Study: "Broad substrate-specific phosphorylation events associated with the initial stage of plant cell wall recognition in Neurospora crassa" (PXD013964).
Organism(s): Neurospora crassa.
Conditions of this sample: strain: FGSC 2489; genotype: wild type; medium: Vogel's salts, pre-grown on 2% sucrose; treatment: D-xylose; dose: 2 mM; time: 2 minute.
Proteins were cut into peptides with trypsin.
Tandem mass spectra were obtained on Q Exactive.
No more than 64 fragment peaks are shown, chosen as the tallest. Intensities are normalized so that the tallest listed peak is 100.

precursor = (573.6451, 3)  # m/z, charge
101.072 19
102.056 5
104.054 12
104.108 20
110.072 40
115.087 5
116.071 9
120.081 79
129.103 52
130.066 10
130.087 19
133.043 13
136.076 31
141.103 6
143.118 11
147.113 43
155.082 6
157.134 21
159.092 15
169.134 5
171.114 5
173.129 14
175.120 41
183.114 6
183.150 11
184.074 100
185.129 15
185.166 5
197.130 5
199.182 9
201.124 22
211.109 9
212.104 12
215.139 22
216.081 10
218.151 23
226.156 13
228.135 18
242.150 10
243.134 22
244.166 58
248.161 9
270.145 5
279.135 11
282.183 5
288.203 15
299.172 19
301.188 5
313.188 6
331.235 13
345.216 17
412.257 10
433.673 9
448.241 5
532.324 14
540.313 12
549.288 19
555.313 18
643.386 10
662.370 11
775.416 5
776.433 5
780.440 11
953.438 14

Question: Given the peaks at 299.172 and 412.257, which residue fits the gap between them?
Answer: The difference is 113.085, which corresponds to leucine or isoleucine (L/I), residue mass 113.084.

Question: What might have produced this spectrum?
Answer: VQALQIIC[Carbamidomethyl]MLTAETK
Reliability: 99%

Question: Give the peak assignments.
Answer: [(147.113, "y1"), (248.161, "y2"), (448.241, "y4"), (549.288, "y5"), (662.370, "y6"), (953.438, "y8"), (228.135, "b2"), (299.172, "b3"), (412.257, "b4"), (540.313, "b5"), (129.103, "y1-H2O"), (130.087, "y1-NH3"), (116.071, "y2-NH3^2"), (211.109, "b2-NH3"), (101.072, "imm. Q"), (102.056, "imm. E"), (104.054, "imm. M"), (133.043, "imm. C(cam)")]

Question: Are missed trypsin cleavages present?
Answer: No missed sites.

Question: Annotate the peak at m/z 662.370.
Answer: For m/z 662.370, the assignment is y6: the last 6 residues (LTAETK), charge 1+.

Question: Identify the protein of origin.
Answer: DDT domain-containing protein (crf4-2, Q7RXP4), residues 620 to 634.